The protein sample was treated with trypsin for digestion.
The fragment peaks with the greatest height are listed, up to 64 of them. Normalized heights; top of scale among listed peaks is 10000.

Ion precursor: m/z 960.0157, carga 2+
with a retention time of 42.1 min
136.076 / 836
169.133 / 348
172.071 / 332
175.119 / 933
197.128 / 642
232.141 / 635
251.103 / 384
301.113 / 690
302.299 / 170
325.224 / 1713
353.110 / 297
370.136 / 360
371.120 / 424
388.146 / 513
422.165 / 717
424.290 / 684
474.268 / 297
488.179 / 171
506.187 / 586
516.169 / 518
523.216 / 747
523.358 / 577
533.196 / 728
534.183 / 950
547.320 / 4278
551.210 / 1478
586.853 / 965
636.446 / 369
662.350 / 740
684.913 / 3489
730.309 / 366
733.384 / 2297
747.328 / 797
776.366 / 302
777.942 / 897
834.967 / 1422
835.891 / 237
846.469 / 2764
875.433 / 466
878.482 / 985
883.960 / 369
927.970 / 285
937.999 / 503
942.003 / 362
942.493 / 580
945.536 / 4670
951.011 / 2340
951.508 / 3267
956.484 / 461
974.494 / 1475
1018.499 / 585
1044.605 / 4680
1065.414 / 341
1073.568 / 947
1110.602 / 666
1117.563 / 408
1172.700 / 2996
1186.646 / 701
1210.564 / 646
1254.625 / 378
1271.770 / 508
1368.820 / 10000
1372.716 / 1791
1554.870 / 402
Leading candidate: YSNGEPVKVVIADTTIGR
Probability: 99%
Not ruled out: n/a
Mods: none | Chemical formula: C84H139N23O28 | Monoisotopic mass: 1918.0160 Da | Precursor error: +0.4 ppm | Explained intensity: 88% | Bonds covered: 15 of 17 | Measured neutral mass: 1918.017 Da | Order not fixed by the main ion series: T14-I16
Labelled peaks:
imm(Y) 136.08
PV-CO internal 169.13
NG internal 172.07
y1+ 175.12
PV internal 197.13
y2+ 232.14
b2+ 251.10
NGE internal 301.11
PVK internal 325.22
SNGE internal 388.15
b4+ 422.17
PVKV internal 424.29
a5+ 523.22
PVKVV internal 523.36
b5-H2O+ 533.20
b5-NH3+ 534.18
y5+ 547.32
b5+ 551.21
y11++ 586.85
PVKVVI internal 636.45
y6+ 662.35
y13++ 684.91
b7-NH3+ 730.31
y7+ 733.38
b7+ 747.33
y15++ 777.94
y16++ 834.97
y8+ 846.47
b8+ 875.43
y17++ 878.48
y9+ 945.54
precursor-H2O++ 951.01
precursor-NH3++ 951.51
b9-H2O+ 956.48
b9+ 974.49
y10+ 1044.61
b10+ 1073.57
y11+ 1172.70
b11+ 1186.65
y12+ 1271.77
y13+ 1368.82
b13+ 1372.72